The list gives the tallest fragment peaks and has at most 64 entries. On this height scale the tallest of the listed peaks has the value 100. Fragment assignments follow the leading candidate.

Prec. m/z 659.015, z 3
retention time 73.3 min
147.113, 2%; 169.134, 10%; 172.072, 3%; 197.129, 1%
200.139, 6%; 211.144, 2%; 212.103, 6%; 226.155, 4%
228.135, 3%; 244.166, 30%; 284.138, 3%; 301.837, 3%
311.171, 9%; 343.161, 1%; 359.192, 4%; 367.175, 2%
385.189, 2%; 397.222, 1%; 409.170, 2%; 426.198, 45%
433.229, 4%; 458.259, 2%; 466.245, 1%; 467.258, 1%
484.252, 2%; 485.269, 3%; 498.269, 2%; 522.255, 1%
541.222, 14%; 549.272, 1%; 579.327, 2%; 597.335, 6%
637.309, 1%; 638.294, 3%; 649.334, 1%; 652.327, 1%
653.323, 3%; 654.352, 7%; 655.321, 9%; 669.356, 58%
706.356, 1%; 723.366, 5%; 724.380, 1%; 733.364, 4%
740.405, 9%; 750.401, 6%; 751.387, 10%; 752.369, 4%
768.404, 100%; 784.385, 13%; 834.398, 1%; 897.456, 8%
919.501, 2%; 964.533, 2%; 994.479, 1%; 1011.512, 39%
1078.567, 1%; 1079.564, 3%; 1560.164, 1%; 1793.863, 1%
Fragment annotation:
* 147.113 = y1
* 244.166 = y2
* 359.192 = y3
* 458.259 = y4
* 669.356 = y6
* 784.385 = y7
* 897.456 = y8
* 1011.512 = y9
* 211.144 = b2
* 397.222 = b3
* 498.269 = b4
* 597.335 = b5
* 654.352 = b6
* 768.404 = b7
* 964.533 = b9
* 1078.567 = b10
* 226.155 = y2-H2O
* 652.327 = y6-NH3
* 994.479 = y9-NH3
* 579.327 = b5-H2O
* 750.401 = b7-H2O
* 751.387 = b7-NH3
* 740.405 = a7
* 169.134 = PV-CO internal
* 172.072 = GN internal
* 197.129 = PV internal
* 200.139 = NI-CO internal
* 212.103 = NP internal
* 228.135 = NI internal
* 284.138 = PW internal
* 311.171 = NPV internal
* 343.161 = NID internal
* 367.175 = PWT-H2O internal
* 385.189 = PWT internal
* 426.198 = DPNV internal
* 484.252 = PWTV internal
* 655.321 = PWTVGN internal
Top candidate: IPWTVGNPVNIDPNVDPK
Assignment confidence: 99%
Other contenders: none close
Modified residues: none
Backbone bonds with an ion: 14 of 17
Protein's organism: Sordaria macrospora
Measured neutral mass: 1974.023 Da
Order taken from the database: I1-P2, P8-V9, P13-N14

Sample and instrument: Biological source: Sordaria macrospora. Conditions of this sample: strain: R19027 (wild type); genotype: wild type; genome: PRJNA391581; material: mycelium; time: 7 days; medium: BMM liquid medium; method: trypsin digestion, pH 8. Digest: trypsin.